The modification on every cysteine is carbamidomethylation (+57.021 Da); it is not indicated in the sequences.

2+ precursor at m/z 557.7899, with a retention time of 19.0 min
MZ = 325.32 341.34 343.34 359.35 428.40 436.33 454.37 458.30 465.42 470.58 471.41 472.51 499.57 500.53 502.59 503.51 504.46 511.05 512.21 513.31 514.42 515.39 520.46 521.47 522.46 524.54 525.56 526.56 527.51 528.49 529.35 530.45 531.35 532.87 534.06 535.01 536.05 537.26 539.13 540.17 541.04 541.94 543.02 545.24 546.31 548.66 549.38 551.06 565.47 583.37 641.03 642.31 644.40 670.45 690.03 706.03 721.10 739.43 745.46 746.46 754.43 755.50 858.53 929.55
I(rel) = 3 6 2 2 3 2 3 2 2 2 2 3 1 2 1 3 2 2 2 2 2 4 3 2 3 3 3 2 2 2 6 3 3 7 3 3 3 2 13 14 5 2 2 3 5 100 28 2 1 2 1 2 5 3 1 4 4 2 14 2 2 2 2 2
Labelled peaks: y3 at 341.34; y4 at 428.40; b5-17 at 454.37; y5 at 515.39; p-18^2 at 548.66; y6 at 644.40; b7-17 at 670.45; y7 at 745.46; y8 at 858.53
Likeliest peptide: QGAITESSPPK
Conf.: firm
Chemical formula: C47H79N13O18
Monoisotopic mass: 1113.5666 Da
Mass error: -1.2 ppm
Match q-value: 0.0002
Observed mass: 1113.565 Da

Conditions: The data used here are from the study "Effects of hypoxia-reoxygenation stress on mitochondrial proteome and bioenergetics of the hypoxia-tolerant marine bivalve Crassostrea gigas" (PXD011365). organism=Magallana gigas. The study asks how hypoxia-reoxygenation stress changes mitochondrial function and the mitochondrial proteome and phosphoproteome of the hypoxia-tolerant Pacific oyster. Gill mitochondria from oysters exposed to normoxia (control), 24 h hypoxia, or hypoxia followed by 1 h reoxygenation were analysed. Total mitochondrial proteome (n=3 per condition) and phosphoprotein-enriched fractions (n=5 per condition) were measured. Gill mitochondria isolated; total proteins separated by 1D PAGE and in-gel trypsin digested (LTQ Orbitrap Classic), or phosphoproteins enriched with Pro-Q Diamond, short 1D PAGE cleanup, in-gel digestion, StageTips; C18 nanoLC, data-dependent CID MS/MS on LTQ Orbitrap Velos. Digestion of the proteins employed trypsin. Fragmentation by CID. Fragment masses are of low resolution, good to about 0.5 m/z.